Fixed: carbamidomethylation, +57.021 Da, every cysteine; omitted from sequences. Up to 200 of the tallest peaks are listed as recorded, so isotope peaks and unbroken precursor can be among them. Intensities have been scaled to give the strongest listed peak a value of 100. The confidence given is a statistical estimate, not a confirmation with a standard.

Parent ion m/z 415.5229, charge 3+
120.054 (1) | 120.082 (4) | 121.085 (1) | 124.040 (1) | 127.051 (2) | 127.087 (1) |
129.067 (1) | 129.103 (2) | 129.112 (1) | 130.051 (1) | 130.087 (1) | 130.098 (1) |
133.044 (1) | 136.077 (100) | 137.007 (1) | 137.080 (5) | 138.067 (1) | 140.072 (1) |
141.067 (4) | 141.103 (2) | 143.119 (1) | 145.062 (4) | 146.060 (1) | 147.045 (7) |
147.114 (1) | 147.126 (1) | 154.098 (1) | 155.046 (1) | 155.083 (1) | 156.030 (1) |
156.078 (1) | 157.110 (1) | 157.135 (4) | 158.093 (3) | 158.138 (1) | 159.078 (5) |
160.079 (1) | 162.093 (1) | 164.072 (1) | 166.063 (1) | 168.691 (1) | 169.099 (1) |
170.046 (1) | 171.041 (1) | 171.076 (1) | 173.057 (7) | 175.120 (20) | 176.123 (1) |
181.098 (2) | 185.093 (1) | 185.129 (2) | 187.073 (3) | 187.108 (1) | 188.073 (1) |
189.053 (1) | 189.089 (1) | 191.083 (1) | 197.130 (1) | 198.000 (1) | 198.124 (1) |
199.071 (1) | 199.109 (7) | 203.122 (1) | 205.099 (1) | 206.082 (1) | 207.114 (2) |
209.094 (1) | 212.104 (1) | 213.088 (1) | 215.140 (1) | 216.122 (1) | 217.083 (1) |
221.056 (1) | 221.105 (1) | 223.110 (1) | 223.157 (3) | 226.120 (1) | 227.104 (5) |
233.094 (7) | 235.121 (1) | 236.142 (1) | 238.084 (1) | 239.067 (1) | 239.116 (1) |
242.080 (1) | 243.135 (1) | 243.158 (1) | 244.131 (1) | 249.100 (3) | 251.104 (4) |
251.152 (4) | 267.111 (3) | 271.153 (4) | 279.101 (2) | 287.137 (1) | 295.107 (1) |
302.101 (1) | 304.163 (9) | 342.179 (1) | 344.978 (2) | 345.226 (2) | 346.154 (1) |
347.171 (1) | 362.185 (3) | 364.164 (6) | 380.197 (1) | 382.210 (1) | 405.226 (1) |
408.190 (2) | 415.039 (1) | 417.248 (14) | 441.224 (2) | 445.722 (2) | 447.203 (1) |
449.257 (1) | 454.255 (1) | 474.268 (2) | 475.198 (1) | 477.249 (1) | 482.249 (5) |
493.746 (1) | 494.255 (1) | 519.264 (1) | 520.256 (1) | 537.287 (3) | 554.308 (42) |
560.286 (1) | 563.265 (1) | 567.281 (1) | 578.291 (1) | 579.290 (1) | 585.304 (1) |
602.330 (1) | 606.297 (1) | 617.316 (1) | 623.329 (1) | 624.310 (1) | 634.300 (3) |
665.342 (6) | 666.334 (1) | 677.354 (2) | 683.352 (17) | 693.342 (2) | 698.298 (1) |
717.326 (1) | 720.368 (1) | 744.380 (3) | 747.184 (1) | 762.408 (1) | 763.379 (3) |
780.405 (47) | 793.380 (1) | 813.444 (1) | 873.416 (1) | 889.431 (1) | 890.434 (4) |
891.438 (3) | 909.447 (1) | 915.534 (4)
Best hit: HNYM(+15.99)EHLER
Chance of being right: 0.90
Formula: C52H77N17O17S
Calculated monoisotopic mass: 1243.5404 Da
Explained intensity: 51%
Source protein: C-Jun-amino-terminal kinase-interacting protein 4 (SPAG9, O60271)
Specificity: one end was not made by the enzyme
Order not fixed by the main ion series: H1-M4
Annotated peaks:
  136.077 Y immonium
  137.080 Y immonium M+1
  157.110 y1-H2O
  158.093 y1-NH3
  175.120 y1
  176.123 y1 M+1
  215.140 int LE-CO
  223.157 int HL-CO
  239.116 int EH-CO
  243.135 int LE
  249.100 int EH-H2O
  251.152 int HL
  267.111 int EH
  287.137 y2-NH3
  304.163 y2
  342.179 y5²⁺
  362.185 int EHL-H2O
  380.197 int EHL
  417.248 y3
  537.287 y4-NH3
  554.308 y4
  665.342 y5-H2O
  683.352 y5

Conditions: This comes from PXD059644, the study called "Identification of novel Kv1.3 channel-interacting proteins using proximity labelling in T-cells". Taxon: Homo sapiens. Sample details: strain: Jurkat clone E6-1; material: cells; medium: RPMI-1640 with 10% FBS. The peptides come from proteins digested with trypsin. Note that the instrument was Q Exactive. Charge deconvolution was applied to those fragments whose charge was readable.